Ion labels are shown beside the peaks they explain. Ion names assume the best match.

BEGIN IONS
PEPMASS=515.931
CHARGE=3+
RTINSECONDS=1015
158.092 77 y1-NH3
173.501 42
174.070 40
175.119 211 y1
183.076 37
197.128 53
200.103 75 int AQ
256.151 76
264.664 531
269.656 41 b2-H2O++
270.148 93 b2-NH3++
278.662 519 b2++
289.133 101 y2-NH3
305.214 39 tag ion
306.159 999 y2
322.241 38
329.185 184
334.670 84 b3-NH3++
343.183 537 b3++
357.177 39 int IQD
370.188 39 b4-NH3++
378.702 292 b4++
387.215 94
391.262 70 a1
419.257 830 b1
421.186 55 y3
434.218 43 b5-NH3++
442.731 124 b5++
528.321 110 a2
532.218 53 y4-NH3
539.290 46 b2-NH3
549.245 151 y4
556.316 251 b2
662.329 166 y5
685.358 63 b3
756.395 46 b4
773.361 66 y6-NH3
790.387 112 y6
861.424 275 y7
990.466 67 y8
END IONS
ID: [+304.2071]-NHEAQIQDMR (0.99)
Formula: C57[13C]7H105N19[15N]2O21S
Theoretical neutral mass: 1544.7690 Da
Share of listed intensity explained: 84%
Protein match: Myosin-10 (Myh10, Q9JLT0)
Observed mass: 1544.771 Da
Residues whose order the peaks leave open: none

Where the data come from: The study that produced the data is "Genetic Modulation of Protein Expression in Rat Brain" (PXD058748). Biological source: Rattus norvegicus. Proteins were digested with trypsin. MS instrument: Orbitrap Fusion | fragmentation: HCD.